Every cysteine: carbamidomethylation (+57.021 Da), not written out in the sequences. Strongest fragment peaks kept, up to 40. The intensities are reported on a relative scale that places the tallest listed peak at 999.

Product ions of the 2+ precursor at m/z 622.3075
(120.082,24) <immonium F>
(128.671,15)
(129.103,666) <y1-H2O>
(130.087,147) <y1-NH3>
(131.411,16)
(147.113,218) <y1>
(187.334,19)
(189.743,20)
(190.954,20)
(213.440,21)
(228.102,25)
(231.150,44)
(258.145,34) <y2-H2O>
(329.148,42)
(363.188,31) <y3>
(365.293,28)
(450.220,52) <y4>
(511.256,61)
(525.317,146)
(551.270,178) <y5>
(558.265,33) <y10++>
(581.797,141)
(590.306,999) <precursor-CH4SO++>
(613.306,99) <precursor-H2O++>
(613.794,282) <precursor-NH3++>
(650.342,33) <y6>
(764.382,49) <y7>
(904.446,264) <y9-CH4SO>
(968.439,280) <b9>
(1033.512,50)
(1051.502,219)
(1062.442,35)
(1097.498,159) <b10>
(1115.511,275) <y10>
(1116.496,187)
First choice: KFGM[+15.9949]NVTSSEK [very high, 99%]
Mods: oxidation on M4 | Elemental formula: C52H86N14O19S | Precursor error: +7.2 ppm | Share of listed intensity explained: 78% | Cleavages seen: 8 of 10 | Species: Homo sapiens | Neutral mass: 1242.600 Da

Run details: The sample is from Homo sapiens. Fragmentation: HCD.